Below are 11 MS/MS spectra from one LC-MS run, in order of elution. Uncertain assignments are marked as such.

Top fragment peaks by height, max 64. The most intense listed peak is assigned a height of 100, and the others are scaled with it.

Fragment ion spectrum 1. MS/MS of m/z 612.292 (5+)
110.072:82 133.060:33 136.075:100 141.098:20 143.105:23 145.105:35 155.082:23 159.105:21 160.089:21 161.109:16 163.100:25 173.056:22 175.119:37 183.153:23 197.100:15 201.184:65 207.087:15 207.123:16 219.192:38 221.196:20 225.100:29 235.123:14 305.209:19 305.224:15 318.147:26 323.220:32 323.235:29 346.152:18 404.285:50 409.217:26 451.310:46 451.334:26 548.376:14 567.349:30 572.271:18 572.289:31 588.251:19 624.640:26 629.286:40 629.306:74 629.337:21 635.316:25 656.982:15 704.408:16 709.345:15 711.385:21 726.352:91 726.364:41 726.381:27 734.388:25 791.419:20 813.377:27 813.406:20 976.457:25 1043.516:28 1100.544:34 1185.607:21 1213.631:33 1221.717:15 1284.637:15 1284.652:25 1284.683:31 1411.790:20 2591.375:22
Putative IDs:
#1 [iTRAQ8plex]-VYHSHDGLAPHSHEPIYSPGYFSR - 99%
Modified residues: an iTRAQ 8-plex tag on the N-terminus | Bond coverage: 16 of 23 | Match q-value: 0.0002 | Precursor neutral mass: 3056.424 Da
Identified fragments: {"110.072": "imm H", "136.075": "imm Y", "155.082": "int(PG)", "173.056": "int(DG)", "175.119": "y1", "207.087": "int(HS-18)", "225.100": "int(HS)", "318.147": "int(PGY)", "404.285": "b1", "409.217": "y3", "567.349": "b2", "572.289": "y4", "588.251": "int(PHSHE)", "624.640": "b14(3+)", "629.306": "y5", "656.982": "b15(3+)", "704.408": "b3", "726.352": "y6", "813.377": "y7", "976.457": "y8", "1043.516": "b6", "1100.544": "b7", "1213.631": "b8", "1284.652": "b9"}

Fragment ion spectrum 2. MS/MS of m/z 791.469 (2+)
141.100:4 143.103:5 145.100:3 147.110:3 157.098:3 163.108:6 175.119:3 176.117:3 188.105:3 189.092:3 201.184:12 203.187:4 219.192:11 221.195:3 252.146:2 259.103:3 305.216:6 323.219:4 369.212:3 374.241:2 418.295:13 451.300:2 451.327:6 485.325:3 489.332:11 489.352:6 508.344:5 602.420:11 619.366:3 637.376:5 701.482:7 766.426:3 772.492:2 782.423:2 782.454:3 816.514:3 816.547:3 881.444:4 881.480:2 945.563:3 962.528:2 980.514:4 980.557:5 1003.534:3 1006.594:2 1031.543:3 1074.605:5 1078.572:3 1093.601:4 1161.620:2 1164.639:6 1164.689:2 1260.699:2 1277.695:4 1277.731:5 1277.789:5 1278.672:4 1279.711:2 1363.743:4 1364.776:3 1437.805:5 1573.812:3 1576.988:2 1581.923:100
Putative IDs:
#1 [iTRAQ8plex]-LAIVDEEGK[iTRAQ8plex] - 99%
Modified residues: an iTRAQ 8-plex tag on the N-terminus and an iTRAQ 8-plex tag on K9 | Bond coverage: 8 of 8 | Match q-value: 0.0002 | Precursor neutral mass: 1580.923 Da
Identified fragments: {"418.295": "b1", "451.327": "y1", "489.332": "b2", "508.344": "y2", "602.420": "b3", "619.366": "y3-18", "637.376": "y3", "701.482": "b4", "766.426": "y4", "782.454": "p-18(2+)", "816.514": "b5", "881.444": "y5", "945.563": "b6", "962.528": "y6-18", "980.514": "y6", "1074.605": "b7", "1093.601": "y7", "1164.639": "y8", "1581.923": "p"}

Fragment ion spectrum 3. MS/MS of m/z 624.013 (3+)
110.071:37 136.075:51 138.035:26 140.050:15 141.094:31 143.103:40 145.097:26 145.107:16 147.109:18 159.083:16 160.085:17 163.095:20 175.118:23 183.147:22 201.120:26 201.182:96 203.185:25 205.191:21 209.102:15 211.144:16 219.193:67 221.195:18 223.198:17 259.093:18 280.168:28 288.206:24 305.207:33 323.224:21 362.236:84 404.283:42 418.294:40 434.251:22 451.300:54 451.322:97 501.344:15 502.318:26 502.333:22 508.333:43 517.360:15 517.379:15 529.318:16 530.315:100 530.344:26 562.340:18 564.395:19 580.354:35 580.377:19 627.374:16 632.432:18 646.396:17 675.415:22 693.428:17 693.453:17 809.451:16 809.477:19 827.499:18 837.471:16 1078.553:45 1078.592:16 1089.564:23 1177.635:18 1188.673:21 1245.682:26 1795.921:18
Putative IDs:
#1 [iTRAQ8plex]-LTITDDDVIEK[iTRAQ8plex] - 99%
Modified residues: an iTRAQ 8-plex tag on the N-terminus and an iTRAQ 8-plex tag on K11 | Bond coverage: 6 of 10 | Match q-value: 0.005 | Precursor neutral mass: 1869.017 Da
Identified fragments: {"418.294": "b1", "451.322": "y1", "501.344": "b2-18", "562.340": "y2-18", "580.354": "y2", "632.432": "b3", "693.453": "y3", "1078.553": "b7", "1177.635": "b8"}

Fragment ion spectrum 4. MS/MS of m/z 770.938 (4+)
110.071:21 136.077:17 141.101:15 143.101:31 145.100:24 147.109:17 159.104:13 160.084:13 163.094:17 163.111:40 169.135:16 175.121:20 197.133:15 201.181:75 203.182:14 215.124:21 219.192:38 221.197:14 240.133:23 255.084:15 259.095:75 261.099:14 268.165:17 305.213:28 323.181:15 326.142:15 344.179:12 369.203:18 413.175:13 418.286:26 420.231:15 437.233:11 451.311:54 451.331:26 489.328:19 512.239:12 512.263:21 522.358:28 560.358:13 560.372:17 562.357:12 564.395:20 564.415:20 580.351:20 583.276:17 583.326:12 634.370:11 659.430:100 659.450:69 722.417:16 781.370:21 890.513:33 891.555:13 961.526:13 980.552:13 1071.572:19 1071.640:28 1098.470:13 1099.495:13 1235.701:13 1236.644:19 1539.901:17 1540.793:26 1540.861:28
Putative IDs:
#1 [iTRAQ8plex]-LAAVPSGGGGVAVAAAPVAGGGGAAPAAEAK[iTRAQ8plex] - 60%
#2 something unlisted - 40%
Precursor neutral mass: 3079.723 Da
Identified fragments: {"418.286": "b1", "451.311": "y1", "489.328": "b2", "560.358": "b3", "634.370": "y3-17", "659.430": "b4", "722.417": "y4", "890.513": "y6"}

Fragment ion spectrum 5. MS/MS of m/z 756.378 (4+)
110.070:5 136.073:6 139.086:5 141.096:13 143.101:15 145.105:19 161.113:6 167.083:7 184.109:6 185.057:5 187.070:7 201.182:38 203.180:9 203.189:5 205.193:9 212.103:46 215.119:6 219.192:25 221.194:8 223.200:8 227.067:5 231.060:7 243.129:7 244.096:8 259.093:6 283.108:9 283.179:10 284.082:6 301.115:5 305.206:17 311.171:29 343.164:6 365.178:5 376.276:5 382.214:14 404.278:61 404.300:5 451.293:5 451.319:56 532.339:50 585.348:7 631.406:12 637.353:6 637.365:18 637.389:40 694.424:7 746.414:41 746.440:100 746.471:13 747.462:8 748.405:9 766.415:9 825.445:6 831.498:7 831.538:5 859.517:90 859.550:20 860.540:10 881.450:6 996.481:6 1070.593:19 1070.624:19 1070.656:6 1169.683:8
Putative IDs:
#1 [iTRAQ8plex]-VQVDIPNVALEGNEEDDDEGEK[iTRAQ8plex] - 99%
Modified residues: an iTRAQ 8-plex tag on the N-terminus and an iTRAQ 8-plex tag on K22 | Bond coverage: 12 of 21 | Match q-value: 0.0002 | Precursor neutral mass: 3021.483 Da
Identified fragments: {"184.109": "int(PN-28)", "187.070": "int(EG)", "212.103": "int(PN)", "231.060": "int(DD)", "259.093": "int(EE)", "301.115": "int(EGN)", "311.171": "int(PNV)", "343.164": "int(QVD)", "404.278": "b1", "451.319": "y1", "532.339": "b2", "631.406": "b3", "637.389": "y3", "746.440": "b4", "748.405": "y4-18", "766.415": "y4", "859.517": "b5", "881.450": "y5", "996.481": "y6", "1070.624": "b7", "1169.683": "b8"}

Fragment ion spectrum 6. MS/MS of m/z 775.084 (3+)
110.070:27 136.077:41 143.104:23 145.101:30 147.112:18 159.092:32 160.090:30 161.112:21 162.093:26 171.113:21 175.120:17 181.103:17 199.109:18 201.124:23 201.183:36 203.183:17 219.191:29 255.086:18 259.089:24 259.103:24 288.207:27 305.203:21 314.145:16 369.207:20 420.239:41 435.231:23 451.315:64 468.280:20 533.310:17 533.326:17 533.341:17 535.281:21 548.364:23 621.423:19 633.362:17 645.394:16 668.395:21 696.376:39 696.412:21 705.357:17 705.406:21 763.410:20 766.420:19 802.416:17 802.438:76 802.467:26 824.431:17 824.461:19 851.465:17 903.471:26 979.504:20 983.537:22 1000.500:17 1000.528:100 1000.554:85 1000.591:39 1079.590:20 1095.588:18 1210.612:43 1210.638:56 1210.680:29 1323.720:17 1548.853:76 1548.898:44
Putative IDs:
#1 [iTRAQ8plex]-DLYQATVDIPTPGLTATSR - 99%
Modified residues: an iTRAQ 8-plex tag on the N-terminus | Bond coverage: 10 of 18 | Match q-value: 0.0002 | Precursor neutral mass: 2322.230 Da
Identified fragments: {"136.077": "imm Y", "175.120": "y1", "420.239": "b1", "533.326": "b2", "535.281": "y5", "668.395": "a3", "696.376": "b3", "802.438": "y8", "824.431": "b4", "979.504": "b6-17", "1000.554": "y10", "1095.588": "b7", "1210.638": "b8", "1323.720": "b9"}

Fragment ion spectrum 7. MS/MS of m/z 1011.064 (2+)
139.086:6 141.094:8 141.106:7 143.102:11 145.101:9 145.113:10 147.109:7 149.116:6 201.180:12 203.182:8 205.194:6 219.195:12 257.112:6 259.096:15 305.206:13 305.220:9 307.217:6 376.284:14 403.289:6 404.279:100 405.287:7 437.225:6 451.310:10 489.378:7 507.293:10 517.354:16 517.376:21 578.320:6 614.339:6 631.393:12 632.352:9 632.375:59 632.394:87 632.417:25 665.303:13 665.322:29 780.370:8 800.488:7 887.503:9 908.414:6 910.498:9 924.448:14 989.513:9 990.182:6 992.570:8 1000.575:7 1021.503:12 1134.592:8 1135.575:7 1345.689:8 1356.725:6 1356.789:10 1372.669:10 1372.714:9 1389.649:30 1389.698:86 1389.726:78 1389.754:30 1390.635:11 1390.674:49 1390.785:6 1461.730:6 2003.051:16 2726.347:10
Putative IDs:
#1 [iTRAQ8plex]-VIDPASILQDTSASGSR - 90%
Modified residues: an iTRAQ 8-plex tag on the N-terminus | Bond coverage: 8 of 16 | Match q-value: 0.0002 | Precursor neutral mass: 2020.113 Da
Identified fragments: {"376.284": "a1", "404.279": "b1", "489.378": "a2", "517.376": "b2", "632.394": "b3", "665.322": "y7", "800.488": "b5", "887.503": "b6", "908.414": "y9", "1021.503": "y10", "1134.592": "y11", "1356.789": "b10", "1372.669": "y14-17", "1389.698": "y14"}

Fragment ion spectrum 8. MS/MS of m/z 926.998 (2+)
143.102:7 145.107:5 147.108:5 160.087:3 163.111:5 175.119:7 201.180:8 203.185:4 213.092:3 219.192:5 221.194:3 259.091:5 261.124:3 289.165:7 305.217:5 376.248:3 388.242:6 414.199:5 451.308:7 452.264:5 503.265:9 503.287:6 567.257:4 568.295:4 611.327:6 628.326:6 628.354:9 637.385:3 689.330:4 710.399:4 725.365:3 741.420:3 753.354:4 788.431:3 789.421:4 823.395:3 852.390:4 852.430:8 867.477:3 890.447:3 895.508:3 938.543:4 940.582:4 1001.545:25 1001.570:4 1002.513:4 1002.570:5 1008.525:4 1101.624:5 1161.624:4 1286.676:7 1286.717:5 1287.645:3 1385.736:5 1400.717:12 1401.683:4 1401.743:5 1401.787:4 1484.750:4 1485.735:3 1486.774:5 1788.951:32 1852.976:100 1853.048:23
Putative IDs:
#1 [iTRAQ8plex]-M[Oxidation]DWVPYIPLENR - 90%
Modified residues: an iTRAQ 8-plex tag on the N-terminus and oxidation on M1 | Bond coverage: 7 of 11 | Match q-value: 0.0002 | Precursor neutral mass: 1851.981 Da
Identified fragments: {"175.119": "y1", "289.165": "y2", "725.365": "a3", "741.420": "y6", "753.354": "b3", "788.431": "b4-64", "852.430": "b4", "1001.545": "y8", "1161.624": "b7-64", "1286.676": "y10", "1401.743": "y11"}

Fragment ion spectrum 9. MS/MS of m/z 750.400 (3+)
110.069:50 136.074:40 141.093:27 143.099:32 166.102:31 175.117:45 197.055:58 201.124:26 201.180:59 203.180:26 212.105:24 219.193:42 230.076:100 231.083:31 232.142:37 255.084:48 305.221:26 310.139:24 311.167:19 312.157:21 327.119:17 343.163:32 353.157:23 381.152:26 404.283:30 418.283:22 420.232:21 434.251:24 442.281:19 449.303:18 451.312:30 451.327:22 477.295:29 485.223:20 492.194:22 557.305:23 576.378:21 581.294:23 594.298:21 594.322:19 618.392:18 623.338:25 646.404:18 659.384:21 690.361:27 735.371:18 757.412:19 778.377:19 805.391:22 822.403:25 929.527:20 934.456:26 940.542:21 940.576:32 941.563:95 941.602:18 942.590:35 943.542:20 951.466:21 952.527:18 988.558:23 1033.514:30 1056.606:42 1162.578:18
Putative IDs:
#1 [iTRAQ8plex]-SSDLDQLSGLTALSPLDGR - 75%
#2 something unlisted - 25%
Precursor neutral mass: 2248.178 Da
Identified fragments: {"175.117": "y1", "232.142": "y2", "557.305": "y5", "594.298": "b3", "757.412": "y7", "822.403": "b5"}

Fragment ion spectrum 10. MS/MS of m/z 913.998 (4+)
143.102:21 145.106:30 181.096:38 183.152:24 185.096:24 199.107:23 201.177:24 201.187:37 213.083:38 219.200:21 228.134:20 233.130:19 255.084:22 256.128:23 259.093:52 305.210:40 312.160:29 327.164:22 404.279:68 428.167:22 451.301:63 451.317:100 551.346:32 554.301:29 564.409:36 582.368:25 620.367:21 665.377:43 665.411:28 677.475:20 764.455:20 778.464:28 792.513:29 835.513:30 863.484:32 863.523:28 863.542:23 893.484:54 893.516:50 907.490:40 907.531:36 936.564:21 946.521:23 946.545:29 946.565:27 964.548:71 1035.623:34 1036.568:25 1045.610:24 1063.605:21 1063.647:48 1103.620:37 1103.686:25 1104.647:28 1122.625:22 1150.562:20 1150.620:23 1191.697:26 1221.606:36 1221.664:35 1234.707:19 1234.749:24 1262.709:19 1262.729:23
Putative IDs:
#1 [Acetyl]-AAAAARPIVTVQALEGDMATDSAPTVPLPDVMK[iTRAQ8plex] - 90%
Modified residues: acetylation on the N-terminus and an iTRAQ 8-plex tag on K33 | Bond coverage: 12 of 32 | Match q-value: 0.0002 | Precursor neutral mass: 3651.963 Da
Identified fragments: {"228.134": "a3", "256.128": "b3", "327.164": "b4", "451.317": "y1", "554.301": "b6", "582.368": "y2", "764.455": "b8", "835.513": "a9", "863.523": "b9", "893.516": "y5", "936.564": "a10", "946.545": "b10-18", "964.548": "b10", "1045.610": "b11-18", "1063.605": "b11", "1191.697": "b12", "1262.729": "b13"}

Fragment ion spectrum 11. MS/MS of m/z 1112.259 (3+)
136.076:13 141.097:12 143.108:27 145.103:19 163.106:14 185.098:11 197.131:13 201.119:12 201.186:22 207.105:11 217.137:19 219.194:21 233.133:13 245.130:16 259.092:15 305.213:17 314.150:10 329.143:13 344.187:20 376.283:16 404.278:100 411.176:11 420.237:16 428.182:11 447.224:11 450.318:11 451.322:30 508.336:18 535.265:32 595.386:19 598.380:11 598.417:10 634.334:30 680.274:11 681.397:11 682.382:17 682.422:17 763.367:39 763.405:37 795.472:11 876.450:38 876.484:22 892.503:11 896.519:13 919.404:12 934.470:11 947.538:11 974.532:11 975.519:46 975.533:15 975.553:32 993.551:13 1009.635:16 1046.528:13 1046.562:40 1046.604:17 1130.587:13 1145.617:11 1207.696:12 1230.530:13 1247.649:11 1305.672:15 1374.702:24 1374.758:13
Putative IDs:
#1 [iTRAQ8plex]-VPNLEEDFGQEAAEYLSELTLSSGK[iTRAQ8plex] - 90%
Modified residues: an iTRAQ 8-plex tag on the N-terminus and an iTRAQ 8-plex tag on K25 | Bond coverage: 7 of 24 | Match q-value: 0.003 | Precursor neutral mass: 3333.755 Da
Identified fragments: {"136.076": "imm Y", "305.213": "intact tag", "329.143": "int(QEA)", "376.283": "a1", "404.278": "b1", "451.322": "y1", "508.336": "y2", "795.472": "y5", "896.519": "y6", "1009.635": "y7", "1207.696": "y9-18", "1305.672": "b9"}

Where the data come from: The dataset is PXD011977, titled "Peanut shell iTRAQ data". In terms of species, the sample is from Arachis hypogaea. Conditions of this sample: run type: fraction series; material: shell; extract: high-pH reversed-phase peptide fraction; itraq channels: mixed treatment conditions. Proteolysis was carried out with trypsin. For these measurements the instrument was TripleTOF 5600.